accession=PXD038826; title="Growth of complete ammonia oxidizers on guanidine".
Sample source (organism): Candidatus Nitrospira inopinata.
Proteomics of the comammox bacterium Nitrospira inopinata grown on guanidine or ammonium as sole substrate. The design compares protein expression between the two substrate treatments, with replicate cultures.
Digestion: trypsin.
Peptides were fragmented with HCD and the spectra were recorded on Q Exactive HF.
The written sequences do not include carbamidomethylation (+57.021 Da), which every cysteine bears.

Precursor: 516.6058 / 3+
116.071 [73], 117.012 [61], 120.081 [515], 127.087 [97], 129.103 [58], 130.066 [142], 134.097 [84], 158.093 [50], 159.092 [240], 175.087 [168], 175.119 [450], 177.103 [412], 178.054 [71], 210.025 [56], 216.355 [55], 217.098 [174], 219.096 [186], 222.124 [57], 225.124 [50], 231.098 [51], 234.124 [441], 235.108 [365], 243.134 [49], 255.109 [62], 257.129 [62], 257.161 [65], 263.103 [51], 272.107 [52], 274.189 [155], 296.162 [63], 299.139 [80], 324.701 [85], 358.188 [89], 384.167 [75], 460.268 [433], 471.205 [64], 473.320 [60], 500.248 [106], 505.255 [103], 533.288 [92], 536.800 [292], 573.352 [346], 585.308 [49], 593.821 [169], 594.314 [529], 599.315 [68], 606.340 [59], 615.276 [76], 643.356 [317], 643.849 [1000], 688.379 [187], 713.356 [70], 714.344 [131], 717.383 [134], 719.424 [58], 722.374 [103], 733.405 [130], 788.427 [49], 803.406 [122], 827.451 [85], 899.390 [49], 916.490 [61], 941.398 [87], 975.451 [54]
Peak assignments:
| m/z | ion |
|---|---|
| 120.081 | F immonium |
| 158.093 | y1-NH3 |
| 159.092 | W immonium |
| 175.119 | y1 |
| 222.124 | y3-NH3++ |
| 234.124 | a2 |
| 257.161 | y2-NH3 |
| 274.189 | y2 |
| 460.268 | y3 |
| 500.248 | int(N(deam)RID) |
| 536.800 | y8++ |
| 573.352 | y4 |
| 585.308 | y9-H2O++ |
| 594.314 | y9++ |
| 643.849 | y10++ |
| 688.379 | y5 |
| 717.383 | y11++ |
| 803.406 | y6 |
| 916.490 | y7 |
| 975.451 | b8 |
Sequence: NFVN(deam)RIDDIWVR
Posterior probability: 0.80
Not ruled out: N(deam)FVNRIDDIWVR, probability 0.15
Positional isomers that this scan does not fully resolve.
Protein: Putative Nitrite oxidoreductase, cytochrome c containing membrane subunit (NITINOP_3335, A0A0S4KV82)
Neutral mass: 1546.796 Da